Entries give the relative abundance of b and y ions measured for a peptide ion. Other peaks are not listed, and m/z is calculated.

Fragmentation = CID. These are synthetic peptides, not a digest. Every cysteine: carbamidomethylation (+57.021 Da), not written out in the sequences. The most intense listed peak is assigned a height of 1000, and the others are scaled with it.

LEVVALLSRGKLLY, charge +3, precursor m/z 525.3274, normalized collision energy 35
- 666.424[1000] [y12++]
- 616.890[150] [y11++]
- 243.134[124] [b2]
- 567.356[104] [y10++]
- 730.945[51] [y13++]
- 342.202[30] [b3]
- 475.295[16] [y8++]
- 531.837[14] [y9++]
- 418.753[11] [y7++]
- 441.271[9] [b4]
- 696.951[9] [b13++]
- 593.366[7] [y5]
- 512.308[4] [b5]
- 625.392[4] [b6]
- 491.308[3] [b9++]
- 640.408[3] [b12++]
- 375.237[3] [y6++]
- 408.249[3] [y3]
- 738.476[3] [b7]
- 295.165[2] [y2]
- 836.499[2] [y7]
- 297.186[1] [y5++]
- 583.866[1] [b11++]
- 949.583[1] [y8]
- 182.081[1] [y1]
- 825.508[1] [b8]
- 749.467[1] [y6]
- 1038.631[1] [b10]
- 536.344[1] [y4]
- 981.609[1] [b9]
- 1133.704[1] [y10]
- 1062.667[1] [y9]
- 268.676[1] [y4++]
- 1166.726[1] [b11]

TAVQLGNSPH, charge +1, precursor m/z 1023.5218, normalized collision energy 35
- 771.400[1000] [b8]
- 624.310[770] [y6]
- 851.437[553] [y8]
- 511.226[508] [y5]
- 752.369[195] [y7]
- 513.303[183] [b5]
- 868.452[130] [b9]
- 684.367[123] [b7]
- 454.204[112] [y4]
- 570.325[90] [b6]
- 340.162[62] [y3]
- 400.219[46] [b4]
- 922.474[33] [y9]

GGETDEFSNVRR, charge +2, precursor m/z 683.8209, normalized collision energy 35
- 454.241[1000] [y7++]
- 562.278[381] [y9++]
- 389.720[254] [y6++]
- 1192.523[180] [b11]
- 778.432[65] [y6]
- 655.310[48] [y11++]
- 626.799[45] [y10++]
- 631.363[44] [y5]
- 511.754[39] [y8++]
- 589.210[37] [b6]
- 544.331[28] [y4]
- 596.765[22] [b11++]
- 736.278[22] [b7]
- 460.167[19] [b5]
- 345.140[15] [b4]
- 430.288[15] [y3]
- 907.474[14] [y7]
- 244.093[13] [b3]
- 1036.422[12] [b10]
- 331.220[9] [y2]
- 823.310[7] [b8]
- 1022.501[6] [y8]
- 937.353[5] [b9]
- 1123.549[4] [y9]
- 1252.592[1] [y10]

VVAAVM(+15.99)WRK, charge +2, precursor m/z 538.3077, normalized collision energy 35
- 439.239[1000] [y7++]
- 877.471[603] [y7]
- 488.773[518] [y8++]
- 489.293[518] [y3]
- 636.329[278] [y4]
- 735.397[277] [y5]
- 199.144[203] [b2]
- 806.434[201] [y6]
- 403.721[171] [y6++]
- 341.218[168] [b4]
- 270.181[157] [b3]
- 929.503[80] [b8]
- 368.202[54] [y5++]
- 303.214[35] [y2]
- 465.255[27] [b8++]
- 587.322[24] [b6]
- 773.401[17] [b7]
- 318.668[11] [y4++]
- 976.540[10] [y8]

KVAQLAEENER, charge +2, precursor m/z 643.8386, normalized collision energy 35
- 1059.506[1000] [y9]
- 747.327[929] [y6]
- 860.411[552] [y7]
- 1158.575[363] [y10]
- 676.290[315] [y5]
- 988.469[254] [y8]
- 547.247[224] [y4]
- 540.350[154] [b5]
- 611.388[150] [b6]
- 418.204[147] [y3]
- 740.430[96] [b7]
- 869.473[95] [b8]
- 1112.558[93] [b10]
- 299.208[59] [b3]
- 228.171[42] [b2]
- 427.266[23] [b4]
- 304.162[20] [y2]
- 579.791[19] [y10++]
- 983.516[18] [b9]
- 530.257[17] [y9++]
- 494.738[6] [y8++]
- 430.709[5] [y7++]
- 435.240[5] [b8++]
- 556.783[3] [b10++]
- 492.261[3] [b9++]
- 374.167[3] [y6++]
- 338.648[2] [y5++]
- 370.719[1] [b7++]
- 306.197[1] [b6++]

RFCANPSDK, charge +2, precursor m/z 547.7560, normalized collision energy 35
- 649.287[1000] [b5]
- 948.399[654] [b8]
- 446.225[358] [y4]
- 833.372[351] [b7]
- 535.245[204] [b4]
- 262.140[159] [y2]
- 464.207[70] [b3]
- 938.404[53] [y8]
- 349.172[42] [y3]
- 631.305[41] [y6]
- 746.340[34] [b6]
- 560.267[30] [y5]
- 791.335[22] [y7]
- 417.190[21] [b7++]
- 304.177[21] [b2]
- 325.147[18] [b5++]
- 396.171[10] [y7++]
- 268.126[7] [b4++]
- 316.156[5] [y6++]